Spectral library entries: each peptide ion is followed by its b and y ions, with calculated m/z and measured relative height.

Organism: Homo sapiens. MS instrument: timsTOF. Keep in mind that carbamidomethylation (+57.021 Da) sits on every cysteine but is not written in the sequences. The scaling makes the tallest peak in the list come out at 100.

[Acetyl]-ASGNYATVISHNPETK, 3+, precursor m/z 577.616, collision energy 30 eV
248.16 37 (y2)
474.26 100 (y4)
563.30 53 (y10 2+)
572.28 59 (b11 2+)
588.30 13 (y5)
598.82 27 (y11 2+)
677.82 31 (b13 2+)
680.35 59 (y12 2+)
725.36 29 (y6)
737.37 38 (y13 2+)
765.88 88 (y14 2+)
809.40 56 (y15 2+)
812.39 62 (y7)
925.47 22 (y8)
1024.54 7 (y9)
1125.59 13 (y10)
1196.63 21 (y11)
1257.59 24 (b12)

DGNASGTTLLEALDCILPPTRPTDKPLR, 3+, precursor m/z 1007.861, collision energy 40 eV
287.10 81 (b3)
288.20 4 (y2)
358.14 54 (b4)
385.26 3 (y3)
413.74 2 (y7 2+)
445.17 39 (b5)
491.79 11 (y8 2+)
502.19 11 (b6)
513.35 43 (y4)
542.32 3 (y9 2+)
590.84 13 (y10 2+)
603.24 15 (b7)
628.38 4 (y5)
639.37 100 (y11 2+)
695.91 14 (y12 2+)
704.28 18 (b8)
729.43 2 (y6)
752.45 7 (y13 2+)
817.37 20 (b9)
826.48 7 (y7)
832.47 18 (y14 2+)
889.98 28 (y15 2+)
930.45 18 (b10)
946.52 10 (y16 2+)
982.04 33 (y17 2+)
1046.56 64 (y18 2+)
1059.50 16 (b11)
1083.63 2 (y9)
1098.55 5 (b21 2+)
1103.11 88 (y19 2+)
1130.53 11 (b12)
1159.65 37 (y20 2+)
1197.60 2 (b23 2+)
1210.17 38 (y21 2+)
1243.62 4 (b13)
1255.12 9 (b24 2+)
1260.70 16 (y22 2+)
1277.73 3 (y11)
1289.21 57 (y23 2+)
1319.16 4 (b25 2+)
1332.72 56 (y24 2+)
1358.64 8 (b14)
1368.24 14 (y25 2+)
1424.23 4 (b27 2+)
1425.26 5 (y26 2+)
1518.67 2 (b15)
1631.76 3 (b16)

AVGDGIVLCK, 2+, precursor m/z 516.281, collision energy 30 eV
307.14 17 (y2)
343.16 16 (b4)
400.18 8 (b5)
420.23 28 (y3)
513.27 8 (b6)
519.30 27 (y4)
612.34 3 (b7)
632.38 10 (y5)
689.40 40 (y6)
725.42 9 (b8)
804.43 26 (y7)
861.45 100 (y8)
885.45 5 (b9)
960.52 11 (y9)

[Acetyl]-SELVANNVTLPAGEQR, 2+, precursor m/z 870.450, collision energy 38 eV
259.09 63 (b2)
372.18 61 (b3)
471.24 49 (b4)
489.24 54 (y4)
542.28 58 (b5)
560.28 43 (y5)
656.32 49 (b6)
657.33 51 (y6)
770.37 20 (b7)
770.42 54 (y7)
869.44 100 (b8)
871.46 83 (y8)
970.48 29 (b9)
970.53 43 (y9)
1083.57 72 (b10)
1084.57 27 (y10)
1198.62 34 (y11)
1269.65 45 (y12)
1368.72 46 (y13)

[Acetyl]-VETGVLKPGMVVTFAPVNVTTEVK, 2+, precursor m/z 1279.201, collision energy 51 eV
429.20 37 (b4)
528.27 86 (b5)
577.32 100 (y5)
769.45 67 (b7)
790.43 83 (y7)
866.50 60 (b8)
986.55 44 (y9)
1057.59 59 (y10)
1252.70 32 (b12)
1305.70 51 (y12)

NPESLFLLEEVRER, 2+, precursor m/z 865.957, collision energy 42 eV
304.16 84 (y2)
341.15 100 (b3)
559.33 31 (y4)
688.33 33 (b6)
688.37 46 (y5)
801.41 50 (b7)
817.42 59 (y6)
914.50 42 (b8)
930.50 53 (y7)
1043.58 71 (y8)
1556.80 27 (b13)

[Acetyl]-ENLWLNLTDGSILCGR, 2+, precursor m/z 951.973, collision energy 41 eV
286.10 85 (b2)
392.17 37 (y3)
399.19 66 (b3)
505.26 100 (y4)
585.27 60 (b4)
618.34 42 (y5)
698.35 49 (b5)
705.37 73 (y6)
762.39 49 (y7)
812.39 56 (b6)
877.42 37 (y8)
925.48 56 (b7)
978.47 25 (y9)
1026.53 63 (b8)
1091.55 48 (y10)
1205.59 34 (y11)
1318.68 41 (y12)
1504.76 27 (y13)
1511.77 69 (b13)

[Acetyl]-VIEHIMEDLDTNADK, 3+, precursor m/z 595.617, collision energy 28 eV
317.68 52 (b5 2+)
333.18 38 (y3)
388.69 23 (y7 2+)
447.22 60 (y4)
505.24 42 (b8 2+)
521.27 31 (b4)
548.27 39 (y5)
619.29 33 (b10 2+)
632.79 34 (y11 2+)
634.36 22 (b5)
663.29 100 (y6)
762.36 33 (b13 2+)
765.40 34 (b6)
765.84 57 (y13 2+)
776.38 26 (y7)
822.38 78 (y14 2+)
891.41 25 (y8)
894.44 12 (b7)
1009.47 25 (b8)
1020.45 13 (y9)
1151.49 24 (y10)
1237.58 31 (b10)

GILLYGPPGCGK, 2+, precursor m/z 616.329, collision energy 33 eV
284.20 42 (b3)
364.16 10 (y3)
397.28 21 (b4)
421.19 18 (y4)
518.24 58 (y5)
560.34 21 (b5)
615.29 73 (y6)
617.37 9 (b6)
672.31 91 (y7)
835.38 100 (y8)
948.46 13 (y9)
1028.52 10 (b10)
1061.54 8 (y10)

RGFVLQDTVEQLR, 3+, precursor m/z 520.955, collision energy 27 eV
361.20 37 (b3)
416.26 75 (y3)
460.27 100 (b4)
545.30 35 (y4)
573.35 86 (b5)
644.37 99 (y5)
745.42 49 (y6)
816.44 36 (b7)
860.45 64 (y7)

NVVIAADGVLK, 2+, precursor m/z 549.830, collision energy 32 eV
260.20 68 (y2)
313.19 37 (b3)
416.29 60 (y4)
531.31 40 (y5)
602.35 69 (y6)
673.39 100 (y7)
786.47 33 (y8)
885.54 95 (y9)

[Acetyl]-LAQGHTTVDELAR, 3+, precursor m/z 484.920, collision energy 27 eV
246.16 39 (y2)
275.14 85 (b5 2+)
351.69 43 (y6 2+)
488.28 53 (y4)
521.27 36 (y9 2+)
549.78 58 (y10 2+)
603.31 31 (y5)
604.30 41 (b11 2+)
613.81 63 (y11 2+)
649.33 100 (y12 2+)
702.38 77 (y6)
751.37 40 (b7)
803.43 49 (y7)
904.47 72 (y8)
1041.53 25 (y9)
1094.51 22 (b10)

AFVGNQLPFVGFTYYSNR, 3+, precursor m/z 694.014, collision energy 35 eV
375.20 32 (b4)
376.19 83 (y3)
402.19 61 (y6 2+)
489.25 49 (b5)
539.26 26 (y4)
617.30 30 (b6)
675.83 63 (y11 2+)
702.32 88 (y5)
730.39 44 (b7)
732.37 27 (y12 2+)
803.37 25 (y6)
827.44 38 (b8)
950.44 39 (y7)
974.51 35 (b9)
1007.46 100 (y8)
1073.58 31 (b10)
1106.53 21 (y9)
1253.59 84 (y10)
1350.65 41 (y11)
1378.72 31 (b13)